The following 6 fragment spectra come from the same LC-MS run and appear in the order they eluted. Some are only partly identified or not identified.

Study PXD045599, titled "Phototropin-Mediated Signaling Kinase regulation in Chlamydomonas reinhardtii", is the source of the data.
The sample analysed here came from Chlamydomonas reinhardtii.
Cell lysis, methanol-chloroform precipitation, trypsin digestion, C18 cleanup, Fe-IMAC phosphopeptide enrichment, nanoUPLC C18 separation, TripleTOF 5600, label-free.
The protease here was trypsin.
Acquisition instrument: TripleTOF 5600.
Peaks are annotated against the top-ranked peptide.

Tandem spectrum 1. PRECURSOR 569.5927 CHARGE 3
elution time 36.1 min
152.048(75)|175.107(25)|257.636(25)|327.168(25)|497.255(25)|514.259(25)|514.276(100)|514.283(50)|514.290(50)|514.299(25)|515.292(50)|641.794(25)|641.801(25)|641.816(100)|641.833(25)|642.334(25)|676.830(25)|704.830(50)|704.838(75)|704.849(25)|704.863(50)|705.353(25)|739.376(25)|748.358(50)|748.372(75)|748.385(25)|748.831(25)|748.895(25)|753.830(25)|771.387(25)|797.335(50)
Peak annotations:
514.276 y5
257.636 y5++
771.387 y7 +QE
641.816 y11++
753.830 y13++ +GS(ph)
797.335 y14++ +S
497.255 y5-NH3
704.830 y13-H3PO4++
748.358 y14-H3PO4++
327.168 b4-H3PO4
Peptide: LSGS(ph)PEREQEPGQGR
Est. probability: 90%
Competing matches: none
Monoisotopic mass: 1705.7421 Da; Mass error: +8.3 ppm; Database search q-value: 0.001; Protein's organism: Chlamydomonas reinhardtii; Residues whose order the peaks leave open: G3-S4, P5-E8, Q9-E10, P11-R15

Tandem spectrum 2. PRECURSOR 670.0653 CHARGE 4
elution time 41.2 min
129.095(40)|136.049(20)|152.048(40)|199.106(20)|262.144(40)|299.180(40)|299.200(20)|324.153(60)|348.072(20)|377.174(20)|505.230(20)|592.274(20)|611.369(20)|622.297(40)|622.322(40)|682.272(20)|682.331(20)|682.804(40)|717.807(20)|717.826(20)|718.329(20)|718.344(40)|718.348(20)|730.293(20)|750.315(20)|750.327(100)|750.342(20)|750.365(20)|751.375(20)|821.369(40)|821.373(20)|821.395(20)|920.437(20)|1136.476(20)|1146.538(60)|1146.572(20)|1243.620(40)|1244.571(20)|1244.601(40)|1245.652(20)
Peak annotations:
262.144 y2 +DK
377.174 y3 +D
505.230 y5 +AG
750.327 y8 +GTS
821.369 y9 +A
920.437 y10 +V
1146.538 y12 +PE
622.297 y13++ +P
299.180 b3 +AAR
717.807 b13++
Peptide: AARPKT(ph)PQGDM(ox)NAPPEVAGTSAGDDK
Est. probability: 90%
Competing matches: none
Monoisotopic mass: 2676.1851 Da; Mass error: +17.5 ppm; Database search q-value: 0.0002; Protein's organism: Chlamydomonas reinhardtii; Residues whose order the peaks leave open: A1-R3, P4-A13, P15-E16, G19-S21, A22-G23, D25-K26

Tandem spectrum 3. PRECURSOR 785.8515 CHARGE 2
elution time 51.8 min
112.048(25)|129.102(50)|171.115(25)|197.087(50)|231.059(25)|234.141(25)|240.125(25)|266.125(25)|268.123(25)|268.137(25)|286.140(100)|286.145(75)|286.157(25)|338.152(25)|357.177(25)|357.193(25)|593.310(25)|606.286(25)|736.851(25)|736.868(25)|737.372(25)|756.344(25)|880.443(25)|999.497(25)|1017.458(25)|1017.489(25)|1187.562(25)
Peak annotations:
234.141 y2 +SK
286.140 b3 +(ac)-ATA
357.177 b4 +A
593.310 b6 +VH
129.102 y1-H2O
1017.458 y9-H3PO4
1187.562 y11-H3PO4
736.851 precursor-H3PO4++
Peptide: (ac)-ATAAVHEDYAS(ph)VSK
Est. probability: 70%
Competing matches: (ac)-ATAAVHEDYASVS(ph)K (15%)
Positional isomers that this scan does not fully resolve.
Protein's organism: Chlamydomonas reinhardtii

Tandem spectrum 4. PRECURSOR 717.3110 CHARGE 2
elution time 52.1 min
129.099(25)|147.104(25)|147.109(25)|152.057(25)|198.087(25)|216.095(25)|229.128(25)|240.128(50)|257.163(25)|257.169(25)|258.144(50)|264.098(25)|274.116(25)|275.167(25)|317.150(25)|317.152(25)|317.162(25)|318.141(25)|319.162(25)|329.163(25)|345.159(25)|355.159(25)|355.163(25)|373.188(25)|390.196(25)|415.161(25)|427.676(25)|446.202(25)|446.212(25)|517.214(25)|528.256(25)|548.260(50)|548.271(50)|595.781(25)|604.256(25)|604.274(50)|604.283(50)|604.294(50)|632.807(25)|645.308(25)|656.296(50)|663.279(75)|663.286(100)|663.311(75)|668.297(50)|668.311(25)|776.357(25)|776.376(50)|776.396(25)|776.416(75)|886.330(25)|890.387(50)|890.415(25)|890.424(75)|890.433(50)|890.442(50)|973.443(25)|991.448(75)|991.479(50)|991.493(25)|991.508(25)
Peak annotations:
275.167 y2 +QK
390.196 y3 +D
548.271 y5 +GT
663.286 y6 +D
776.376 y7 +L
890.424 y8 +N
991.479 y9 +T
886.330 b8
258.144 y2-NH3
973.443 y9-H2O
604.283 y11-H3PO4++
198.087 b3-H3PO4
345.159 b4-H3PO4
446.202 b5-H3PO4
668.311 precursor-H3PO4++
Peptide: AGS(ph)FTNLDGTDQK
Est. probability: 75%
Competing matches: AGSFT(ph)NLDGTDQK (25%)
Positional isomers that this scan does not fully resolve.
Protein's organism: Chlamydomonas reinhardtii

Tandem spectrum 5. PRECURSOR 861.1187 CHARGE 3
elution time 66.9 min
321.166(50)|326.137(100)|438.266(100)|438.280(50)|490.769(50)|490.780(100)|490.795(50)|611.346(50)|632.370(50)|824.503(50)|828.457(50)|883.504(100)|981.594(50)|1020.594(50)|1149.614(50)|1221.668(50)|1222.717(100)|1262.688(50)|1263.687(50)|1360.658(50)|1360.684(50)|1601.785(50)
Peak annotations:
438.266 y4
632.370 y6 +PP
883.504 y9 +PGP
490.780 y10++ +P
1221.668 y13 +PGS
611.346 y13++
1360.658 b13
1601.785 b16 +PGS
1149.614 b12-H3PO4
1262.688 b13-H3PO4
828.457 precursor-H3PO4+++
1263.687 b13-H3PO4 M+1
Peptide: S(ph)AGGAVQRPTIEIPGSPPGPPPPPPK
Est. probability: 50%
Competing matches: SAGGAVQRPT(ph)IEIPGSPPGPPPPPPK (10%)
Positional isomers that this scan does not fully resolve.

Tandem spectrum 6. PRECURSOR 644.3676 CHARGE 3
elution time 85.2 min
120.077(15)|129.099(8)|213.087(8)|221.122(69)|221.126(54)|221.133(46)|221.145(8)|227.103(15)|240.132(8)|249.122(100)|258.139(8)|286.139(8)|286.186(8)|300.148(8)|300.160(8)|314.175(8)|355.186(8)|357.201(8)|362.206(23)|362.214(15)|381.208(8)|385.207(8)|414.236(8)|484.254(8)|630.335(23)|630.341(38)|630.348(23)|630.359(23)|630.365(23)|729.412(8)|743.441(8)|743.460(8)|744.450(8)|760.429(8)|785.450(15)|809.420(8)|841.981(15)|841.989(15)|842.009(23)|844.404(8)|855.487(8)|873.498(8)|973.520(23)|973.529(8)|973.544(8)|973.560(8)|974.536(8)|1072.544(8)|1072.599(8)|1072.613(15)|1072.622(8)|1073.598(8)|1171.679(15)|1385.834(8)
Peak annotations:
630.348 y5
743.441 y6 +I
973.520 y8 +TE
1072.599 y9 +V
1171.679 y10 +V
785.450 y14++
841.981 y15++ +L
249.122 b2 +TF
362.206 b3 +L
760.429 b7
221.126 a2
286.139 internal ADV
314.175 internal DVV
385.207 internal ADVV
1073.598 y9 M+1
Peptide: TFLLADVVVTEIPEKEK
Est. probability: 90%
Competing matches: none
Monoisotopic mass: 1930.0663 Da; Mass error: +7.6 ppm; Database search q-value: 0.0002; Residues whose order the peaks leave open: T1-F2, L4-V7, T10-E11, P13-K17